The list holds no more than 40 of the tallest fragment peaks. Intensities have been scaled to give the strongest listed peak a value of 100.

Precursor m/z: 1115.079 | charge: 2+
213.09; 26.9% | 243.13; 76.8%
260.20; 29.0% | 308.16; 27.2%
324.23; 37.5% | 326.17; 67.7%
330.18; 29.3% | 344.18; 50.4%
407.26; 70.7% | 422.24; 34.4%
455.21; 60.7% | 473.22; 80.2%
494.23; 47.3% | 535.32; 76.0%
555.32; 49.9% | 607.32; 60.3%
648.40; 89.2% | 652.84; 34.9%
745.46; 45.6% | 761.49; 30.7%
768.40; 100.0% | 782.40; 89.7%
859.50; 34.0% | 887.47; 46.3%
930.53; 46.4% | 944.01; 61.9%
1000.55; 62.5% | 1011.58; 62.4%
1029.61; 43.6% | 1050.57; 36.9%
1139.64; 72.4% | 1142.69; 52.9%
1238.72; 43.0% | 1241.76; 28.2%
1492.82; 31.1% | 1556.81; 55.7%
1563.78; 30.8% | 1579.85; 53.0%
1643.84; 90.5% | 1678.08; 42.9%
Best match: ETLELSGNM[Oxidation]VQSYILQFLK (almost certain, 99%)
Intensity explained: 51%
From protein: HEAT repeat-containing protein 6 (HEATR6, Q6AI08)
Location: 1093-1111
Measured neutral mass: 2228.143 Da
Assignments:
213.09; 26.9% <b2-H2O> | 243.13; 76.8% <internal LE>
260.20; 29.0% <y2> | 308.16; 27.2% <n/a>
324.23; 37.5% <n/a> | 326.17; 67.7% <b3-H2O>
330.18; 29.3% <n/a> | 344.18; 50.4% <b3>
407.26; 70.7% <y3> | 422.24; 34.4% <n/a>
455.21; 60.7% <b4-H2O> | 473.22; 80.2% <b4>
494.23; 47.3% <n/a> | 535.32; 76.0% <y4>
555.32; 49.9% <n/a> | 607.32; 60.3% <n/a>
648.40; 89.2% <y5> | 652.84; 34.9% <n/a>
745.46; 45.6% <n/a> | 761.49; 30.7% <y6>
768.40; 100.0% <n/a> | 782.40; 89.7% <n/a>
859.50; 34.0% <n/a> | 887.47; 46.3% <n/a>
930.53; 46.4% <n/a> | 944.01; 61.9% <n/a>
1000.55; 62.5% <n/a> | 1011.58; 62.4% <y8>
1029.61; 43.6% <n/a> | 1050.57; 36.9% <n/a>
1139.64; 72.4% <y9> | 1142.69; 52.9% <n/a>
1238.72; 43.0% <y10> | 1241.76; 28.2% <n/a>
1492.82; 31.1% <y13-CH4SO> | 1556.81; 55.7% <y13>
1563.78; 30.8% <n/a> | 1579.85; 53.0% <y14-CH4SO>
1643.84; 90.5% <y14> | 1678.08; 42.9% <n/a>

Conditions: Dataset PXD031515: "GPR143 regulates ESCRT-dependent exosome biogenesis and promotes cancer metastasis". The sample was prepared from Homo sapiens. The instrument was Q Exactive.